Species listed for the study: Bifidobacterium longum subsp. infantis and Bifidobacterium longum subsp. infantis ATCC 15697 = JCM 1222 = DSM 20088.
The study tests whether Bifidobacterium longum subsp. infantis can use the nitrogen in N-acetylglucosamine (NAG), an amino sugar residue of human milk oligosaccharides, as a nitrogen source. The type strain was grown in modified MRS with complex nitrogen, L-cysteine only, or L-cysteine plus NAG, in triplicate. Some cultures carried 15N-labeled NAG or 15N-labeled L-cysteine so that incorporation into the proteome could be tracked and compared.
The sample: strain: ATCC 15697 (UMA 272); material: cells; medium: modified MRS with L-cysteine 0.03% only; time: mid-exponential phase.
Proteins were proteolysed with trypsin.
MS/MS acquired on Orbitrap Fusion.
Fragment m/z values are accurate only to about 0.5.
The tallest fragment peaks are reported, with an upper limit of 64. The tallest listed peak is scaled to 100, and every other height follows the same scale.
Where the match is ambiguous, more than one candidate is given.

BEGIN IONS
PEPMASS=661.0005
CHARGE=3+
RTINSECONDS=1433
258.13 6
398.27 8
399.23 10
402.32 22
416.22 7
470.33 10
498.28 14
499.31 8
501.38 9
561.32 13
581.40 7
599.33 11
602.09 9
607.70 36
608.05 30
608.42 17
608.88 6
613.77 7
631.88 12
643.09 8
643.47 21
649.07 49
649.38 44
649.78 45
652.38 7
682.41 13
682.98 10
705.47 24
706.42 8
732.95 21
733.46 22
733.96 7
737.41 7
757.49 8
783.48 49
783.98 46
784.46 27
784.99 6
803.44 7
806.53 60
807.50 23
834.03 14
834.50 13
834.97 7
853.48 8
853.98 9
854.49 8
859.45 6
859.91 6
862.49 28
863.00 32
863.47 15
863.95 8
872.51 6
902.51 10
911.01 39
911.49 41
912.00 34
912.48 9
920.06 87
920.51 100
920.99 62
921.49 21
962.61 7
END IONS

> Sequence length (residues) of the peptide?
Its length is 19 residues.

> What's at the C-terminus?
K, that is, lysine.

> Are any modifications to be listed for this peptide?
No.

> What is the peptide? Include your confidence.
AADGTTTTTFTRPDGIEVK 99%

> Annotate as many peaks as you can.
- y7, 757.49
- y10^2, 581.40
- y11^2, 631.88
- y12^2, 682.41
- y13^2, 732.95
- y14^2, 783.48
- y15^2, 834.03
- y16^2, 862.49
- y17^2, 920.06
- b3, 258.13
- b5, 416.22
- y4-H2O, 470.33
- y16-H2O^2, 853.48
- b5-H2O, 398.27
- b13-H2O^2, 652.38
- b17-H2O^2, 859.45

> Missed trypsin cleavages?
No, none.

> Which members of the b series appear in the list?
b3 and b5.

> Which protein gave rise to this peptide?
Aldose 1-epimerase (Blon_0897, B7GQB7, Bifidobacterium longum), residues 235 to 253.